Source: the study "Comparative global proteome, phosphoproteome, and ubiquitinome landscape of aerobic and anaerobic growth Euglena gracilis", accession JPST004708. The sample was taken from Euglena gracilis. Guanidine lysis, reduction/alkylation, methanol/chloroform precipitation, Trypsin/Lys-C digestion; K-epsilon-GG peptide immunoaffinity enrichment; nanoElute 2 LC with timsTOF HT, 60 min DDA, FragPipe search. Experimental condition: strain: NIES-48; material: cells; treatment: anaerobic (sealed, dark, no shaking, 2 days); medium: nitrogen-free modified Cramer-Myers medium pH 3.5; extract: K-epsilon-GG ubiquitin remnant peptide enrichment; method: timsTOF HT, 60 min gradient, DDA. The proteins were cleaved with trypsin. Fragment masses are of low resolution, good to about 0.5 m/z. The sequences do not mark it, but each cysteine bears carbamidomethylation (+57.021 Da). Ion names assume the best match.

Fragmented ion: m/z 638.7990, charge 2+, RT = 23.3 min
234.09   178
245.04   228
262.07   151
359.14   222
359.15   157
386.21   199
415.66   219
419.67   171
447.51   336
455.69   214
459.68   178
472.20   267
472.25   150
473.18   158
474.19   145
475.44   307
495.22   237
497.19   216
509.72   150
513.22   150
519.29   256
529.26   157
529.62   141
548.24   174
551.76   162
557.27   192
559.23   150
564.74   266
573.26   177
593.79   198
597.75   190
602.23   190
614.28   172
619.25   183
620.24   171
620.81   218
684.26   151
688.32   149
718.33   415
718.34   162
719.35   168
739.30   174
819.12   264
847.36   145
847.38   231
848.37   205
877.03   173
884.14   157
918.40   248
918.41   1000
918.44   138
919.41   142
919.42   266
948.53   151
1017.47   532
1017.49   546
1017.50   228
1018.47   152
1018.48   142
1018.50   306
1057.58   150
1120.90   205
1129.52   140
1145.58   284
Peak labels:
y7: 918.41
y8: 1017.49
y5: 718.33
y9: 1145.58
y3: 472.20
y6: 847.38
b3: 359.14
y4-17: 602.23
y4: 619.25
y7^2+: 459.68
y9^2+: 573.26
b5: 559.23
Call: MQVAEVFHCR
P(correct): 0.99
Modified residues: only the fixed ones | Molecular formula: C54H85N17O15S2 | Share of listed intensity explained: 27% | Bond coverage: 7 of 9 | Precursor neutral mass: 1275.583 Da